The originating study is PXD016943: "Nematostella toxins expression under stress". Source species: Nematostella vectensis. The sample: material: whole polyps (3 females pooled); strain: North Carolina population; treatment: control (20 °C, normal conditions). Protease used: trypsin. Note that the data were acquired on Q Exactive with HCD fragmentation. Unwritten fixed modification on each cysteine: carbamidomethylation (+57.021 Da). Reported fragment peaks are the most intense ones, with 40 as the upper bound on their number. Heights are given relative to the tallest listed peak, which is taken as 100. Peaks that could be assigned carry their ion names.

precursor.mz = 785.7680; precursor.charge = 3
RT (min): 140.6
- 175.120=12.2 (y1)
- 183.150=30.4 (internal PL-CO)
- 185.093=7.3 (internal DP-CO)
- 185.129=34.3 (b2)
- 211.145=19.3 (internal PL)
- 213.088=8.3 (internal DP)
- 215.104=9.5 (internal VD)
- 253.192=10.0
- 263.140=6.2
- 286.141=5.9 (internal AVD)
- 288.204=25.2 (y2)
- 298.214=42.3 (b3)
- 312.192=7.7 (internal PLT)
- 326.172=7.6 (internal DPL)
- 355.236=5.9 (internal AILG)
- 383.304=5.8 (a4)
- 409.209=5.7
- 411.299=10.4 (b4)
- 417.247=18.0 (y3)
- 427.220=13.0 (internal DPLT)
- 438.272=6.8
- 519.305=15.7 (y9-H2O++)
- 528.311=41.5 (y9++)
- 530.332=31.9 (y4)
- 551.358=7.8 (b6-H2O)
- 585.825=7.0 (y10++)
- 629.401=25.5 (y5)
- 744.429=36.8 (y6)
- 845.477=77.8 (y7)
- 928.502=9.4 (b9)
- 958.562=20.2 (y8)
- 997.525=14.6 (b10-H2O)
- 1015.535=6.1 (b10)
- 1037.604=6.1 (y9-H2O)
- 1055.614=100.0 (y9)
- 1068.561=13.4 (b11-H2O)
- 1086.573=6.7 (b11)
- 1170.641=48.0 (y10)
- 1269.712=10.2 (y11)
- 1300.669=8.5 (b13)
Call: IAILGTTEESAVDPLTDVIELR
Estimated probability: 99%
Close rivals: -
Mods: none; Molecular formula: C103H175N25O37; Theoretical neutral mass: 2354.2581 Da; Error: +10.2 ppm; Bond coverage: 16 of 21; Precursor neutral mass: 2354.282 Da; Termini: one end was not made by the enzyme